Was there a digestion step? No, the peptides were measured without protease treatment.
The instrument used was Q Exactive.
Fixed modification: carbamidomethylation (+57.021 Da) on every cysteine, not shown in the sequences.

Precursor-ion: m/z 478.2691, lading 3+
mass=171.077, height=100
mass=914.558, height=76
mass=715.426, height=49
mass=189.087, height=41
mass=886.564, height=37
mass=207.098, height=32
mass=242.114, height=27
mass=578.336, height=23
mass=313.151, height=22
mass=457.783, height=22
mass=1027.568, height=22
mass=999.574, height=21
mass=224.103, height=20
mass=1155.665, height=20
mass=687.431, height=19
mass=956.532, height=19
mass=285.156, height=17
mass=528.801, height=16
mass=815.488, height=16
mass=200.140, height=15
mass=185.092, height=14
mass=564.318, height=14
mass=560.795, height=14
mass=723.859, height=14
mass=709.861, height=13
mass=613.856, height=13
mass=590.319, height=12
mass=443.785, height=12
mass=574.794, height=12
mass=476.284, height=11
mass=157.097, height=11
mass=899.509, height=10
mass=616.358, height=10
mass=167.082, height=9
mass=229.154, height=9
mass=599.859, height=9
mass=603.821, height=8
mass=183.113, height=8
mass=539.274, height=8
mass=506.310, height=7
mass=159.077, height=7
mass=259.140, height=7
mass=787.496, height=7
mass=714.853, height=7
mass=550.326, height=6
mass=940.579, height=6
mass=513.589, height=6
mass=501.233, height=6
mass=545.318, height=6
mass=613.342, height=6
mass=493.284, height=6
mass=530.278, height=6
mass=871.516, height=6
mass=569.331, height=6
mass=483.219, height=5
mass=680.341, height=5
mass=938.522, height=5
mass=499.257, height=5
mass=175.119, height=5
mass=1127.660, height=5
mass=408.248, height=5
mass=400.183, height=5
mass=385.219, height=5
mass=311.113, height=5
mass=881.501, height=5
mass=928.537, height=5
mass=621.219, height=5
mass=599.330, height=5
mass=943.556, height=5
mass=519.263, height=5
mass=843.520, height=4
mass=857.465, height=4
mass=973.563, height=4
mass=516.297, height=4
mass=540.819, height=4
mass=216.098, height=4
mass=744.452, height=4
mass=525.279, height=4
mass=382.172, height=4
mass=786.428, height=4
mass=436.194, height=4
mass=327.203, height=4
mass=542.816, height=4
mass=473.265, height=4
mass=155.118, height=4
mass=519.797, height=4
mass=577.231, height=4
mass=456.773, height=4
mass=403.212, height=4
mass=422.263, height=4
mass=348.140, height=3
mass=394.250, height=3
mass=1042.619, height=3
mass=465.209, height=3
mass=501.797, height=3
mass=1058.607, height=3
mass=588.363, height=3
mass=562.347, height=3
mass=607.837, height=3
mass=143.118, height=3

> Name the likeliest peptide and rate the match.
* AKGLFRAAVPSGAST, near certain, 99%

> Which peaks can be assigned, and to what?
183.11  b2-NH3
189.09  y2-H2O
200.14  b2
207.10  y2
216.10  internal SGA
224.10  internal PSG-H2O
242.11  internal PSG
313.15  internal PSGA
400.18  internal PSGAS
408.25  b8++
457.78  b9++
501.23  y6-H2O
506.31  b10++
540.82  b11-H2O++
569.33  b12-H2O++
578.34  b12++
613.86  b13++
744.45  b7
787.50  a8
815.49  b8
886.56  a9
914.56  b9
1155.67  b12